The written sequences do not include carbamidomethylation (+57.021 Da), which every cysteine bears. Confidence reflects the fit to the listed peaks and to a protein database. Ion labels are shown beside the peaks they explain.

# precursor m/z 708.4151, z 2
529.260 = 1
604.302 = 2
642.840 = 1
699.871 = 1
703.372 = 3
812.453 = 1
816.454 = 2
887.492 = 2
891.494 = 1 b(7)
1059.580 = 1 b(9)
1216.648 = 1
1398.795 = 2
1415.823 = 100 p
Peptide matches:
- K[Lactyl]QTKGLYPAPLK 0.35
- KQTK[Lactyl]GLYPAPLK 0.05
Too few site-determining ions to place the modification firmly.

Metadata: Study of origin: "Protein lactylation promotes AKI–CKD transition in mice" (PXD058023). Sample source (organism): Mus musculus. The proteins were cleaved with trypsin. Acquisition was done on timsTOF Pro. Charge deconvolution was applied to those fragments whose charge was readable.